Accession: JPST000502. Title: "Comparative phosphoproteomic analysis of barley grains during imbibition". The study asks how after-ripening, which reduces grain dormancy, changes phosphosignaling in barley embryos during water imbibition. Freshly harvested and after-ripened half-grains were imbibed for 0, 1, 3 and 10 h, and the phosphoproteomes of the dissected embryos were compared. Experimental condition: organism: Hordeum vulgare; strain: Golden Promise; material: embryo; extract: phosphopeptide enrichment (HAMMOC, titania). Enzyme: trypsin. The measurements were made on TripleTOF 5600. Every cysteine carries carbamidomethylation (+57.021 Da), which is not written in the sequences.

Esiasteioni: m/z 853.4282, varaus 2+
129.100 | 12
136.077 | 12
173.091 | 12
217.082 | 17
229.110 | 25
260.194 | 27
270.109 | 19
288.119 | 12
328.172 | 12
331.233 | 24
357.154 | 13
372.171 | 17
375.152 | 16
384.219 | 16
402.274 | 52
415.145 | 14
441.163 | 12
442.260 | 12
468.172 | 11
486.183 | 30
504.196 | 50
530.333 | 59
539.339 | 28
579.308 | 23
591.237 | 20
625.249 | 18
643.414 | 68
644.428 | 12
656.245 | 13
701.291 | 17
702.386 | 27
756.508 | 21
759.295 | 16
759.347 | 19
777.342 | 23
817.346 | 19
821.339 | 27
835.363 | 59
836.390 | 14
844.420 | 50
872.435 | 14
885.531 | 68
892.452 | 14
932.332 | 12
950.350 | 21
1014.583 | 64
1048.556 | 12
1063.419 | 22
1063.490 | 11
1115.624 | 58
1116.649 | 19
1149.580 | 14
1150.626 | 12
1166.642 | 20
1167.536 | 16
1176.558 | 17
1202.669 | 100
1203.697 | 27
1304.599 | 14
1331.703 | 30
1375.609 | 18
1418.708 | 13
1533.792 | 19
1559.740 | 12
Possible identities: {"ATDSESTEEILQAALK": 0.99}
Modifications: none
Chemical formula: C71H120N18O30
Calculated monoisotopic mass: 1704.8418 Da
Intensity explained: 55%
Backbone bonds with an ion: 14 of 15
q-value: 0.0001
Stretches of unproven order: A1-T2
Peaks accounted for: 173.091 b2 | 217.082 internal TD | 260.194 y2 | 270.109 b3-H2O | 288.119 b3 | 331.233 y3 | 375.152 b4 | 402.274 y4 | 486.183 b5-H2O | 504.196 b5 | 530.333 y5 | 643.414 y6 | 756.508 y7 | 844.420 parent-H2O++ | 885.531 y8 | 932.332 b9-H2O | 950.350 b9 | 1014.583 y9 | 1115.624 y10 | 1202.669 y11 | 1304.599 b12 | 1331.703 y12 | 1375.609 b13 | 1533.792 y14 | 1559.740 b15